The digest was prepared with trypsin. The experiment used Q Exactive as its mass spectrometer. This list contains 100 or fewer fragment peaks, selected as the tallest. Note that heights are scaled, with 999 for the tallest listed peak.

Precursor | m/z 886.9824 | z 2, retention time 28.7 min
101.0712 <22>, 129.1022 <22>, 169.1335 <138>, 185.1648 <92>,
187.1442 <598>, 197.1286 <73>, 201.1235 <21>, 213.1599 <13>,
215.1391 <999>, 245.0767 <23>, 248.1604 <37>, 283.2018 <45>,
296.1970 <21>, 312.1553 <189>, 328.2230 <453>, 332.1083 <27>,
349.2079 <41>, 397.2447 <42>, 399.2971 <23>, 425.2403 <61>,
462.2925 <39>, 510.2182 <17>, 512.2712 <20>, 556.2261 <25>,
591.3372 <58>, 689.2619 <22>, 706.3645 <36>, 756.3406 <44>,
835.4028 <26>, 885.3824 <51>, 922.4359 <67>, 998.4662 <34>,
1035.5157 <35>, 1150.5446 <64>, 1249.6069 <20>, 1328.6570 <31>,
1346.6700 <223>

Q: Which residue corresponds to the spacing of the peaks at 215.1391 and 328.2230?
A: Difference 113.0839, in line with leucine or isoleucine (L/I) (residue mass 113.0841).

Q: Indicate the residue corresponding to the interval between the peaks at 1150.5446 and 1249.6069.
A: The spacing of 99.0623 matches valine (V), whose residue mass is 99.0684.

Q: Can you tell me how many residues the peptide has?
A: 16 amino acid residues.

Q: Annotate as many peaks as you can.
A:
248.1604	y2 +TK
349.2079	y3 +T
462.2925	y4 +L
591.3372	y5 +E
706.3645	y6 +D
835.4028	y7 +E
922.4359	y8 +S
1035.5157	y9 +I
1150.5446	y10 +D
1249.6069	y11 +V
1346.6700	y12 +P
215.1391	b2 +TI
328.2230	b3 +L
129.1022	y1-H2O
1328.6570	y12-H2O
197.1286	b2-H2O
187.1442	a2
185.1648	int(LV-CO)
201.1235	int(IS)
213.1599	int(LV)
245.0767	int(ED)
296.1970	int(VPV)
312.1553	int(PVD)
332.1083	int(SED)
425.2403	int(PVDI)
512.2712	int(PVDIS)

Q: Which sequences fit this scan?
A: TILVPVDISEDELTTK
How sure: 0.99

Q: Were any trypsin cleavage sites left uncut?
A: No missed cleavages.